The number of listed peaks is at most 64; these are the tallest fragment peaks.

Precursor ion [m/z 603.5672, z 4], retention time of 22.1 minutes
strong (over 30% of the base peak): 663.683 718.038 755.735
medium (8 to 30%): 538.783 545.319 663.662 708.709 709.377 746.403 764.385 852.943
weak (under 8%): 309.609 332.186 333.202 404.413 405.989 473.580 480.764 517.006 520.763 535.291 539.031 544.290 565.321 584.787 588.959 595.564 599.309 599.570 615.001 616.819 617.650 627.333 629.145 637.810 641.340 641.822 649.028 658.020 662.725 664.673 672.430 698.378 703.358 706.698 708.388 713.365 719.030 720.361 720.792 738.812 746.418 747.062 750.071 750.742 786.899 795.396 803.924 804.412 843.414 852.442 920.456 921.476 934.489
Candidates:
#1 GRLFAYPDTHRHRLGPNYLQ	probable
Mods: none; Monoisotopic mass: 2410.2407 Da; Precursor error: -0.4 ppm; Backbone bonds with an ion: 9 of 19; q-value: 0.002; Measured neutral mass: 2410.240 Da; Order not fixed by the main ion series: G1-A5, T9-H12, L14-N17
Fragment assignments: 480.764 -> y8^2; 545.319 -> b5; 599.309 -> prec-NH3^4; 663.683 -> b17^3; 708.388 -> b6; 718.038 -> b18^3; 746.403 -> y12^2; 755.735 -> b19^3; 795.396 -> y13-NH3^2; 803.924 -> y13^2; 804.412 -> y7; 852.442 -> y14^2; 852.943 -> y14^2 13C; 920.456 -> b8

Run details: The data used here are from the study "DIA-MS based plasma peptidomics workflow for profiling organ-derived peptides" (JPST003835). The biological source of the sample is Mus musculus. Sample details: material: liver; extract: endogenous peptide extract. Prep note: protease digestion skipped. The peptides were measured on timsTOF HT.